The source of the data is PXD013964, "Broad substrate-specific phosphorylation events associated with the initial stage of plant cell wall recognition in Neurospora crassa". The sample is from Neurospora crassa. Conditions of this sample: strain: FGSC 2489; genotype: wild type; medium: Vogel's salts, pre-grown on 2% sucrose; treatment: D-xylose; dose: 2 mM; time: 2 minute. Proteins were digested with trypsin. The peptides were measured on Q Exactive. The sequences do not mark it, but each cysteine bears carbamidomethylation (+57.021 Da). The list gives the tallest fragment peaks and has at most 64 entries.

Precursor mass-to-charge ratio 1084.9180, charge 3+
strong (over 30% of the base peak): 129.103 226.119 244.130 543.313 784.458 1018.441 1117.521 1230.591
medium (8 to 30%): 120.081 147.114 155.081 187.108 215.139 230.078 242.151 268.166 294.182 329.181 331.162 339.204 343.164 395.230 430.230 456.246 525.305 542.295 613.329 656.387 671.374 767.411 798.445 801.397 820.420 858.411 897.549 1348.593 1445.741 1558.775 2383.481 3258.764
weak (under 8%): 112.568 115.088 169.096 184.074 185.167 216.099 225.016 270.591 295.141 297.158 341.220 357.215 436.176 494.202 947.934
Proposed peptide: VSDKIQLIDNLLDKVNTLIVCGGMAFTFK
How sure: 99%
PTMs: only the fixed ones
Calculated mass: 3251.7298 Da
Precursor mass error: +0.7 ppm
Matched intensity: 78%
Backbone bonds with an ion: 18 of 28
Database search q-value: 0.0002
Neutral mass: 3251.732 Da
Marked peaks: Imm-F 120.081, y1-18 129.103, y1 147.114, b2-18 169.096, b2 187.108, internal-TL 215.139, internal-NT 216.099, internal-DN 230.078, internal-IQ 242.151, internal-DK 244.130, y2 294.182, internal-NTL 329.181, internal-SDK 331.162, internal-NLL 341.220, internal-IDN 343.164, internal-DKI 357.215, y3 395.230, b4 430.230, internal-LIDN 456.246, b5-18 525.305, y4 542.295, b5 543.313, y5 613.329, b6 671.374, b7 784.458, b14^2+ 798.445, y7 801.397, y15-18^2+ 820.420, y8 858.411, b8 897.549, y9 1018.441, y10 1117.521, y11 1230.591, y14 1558.775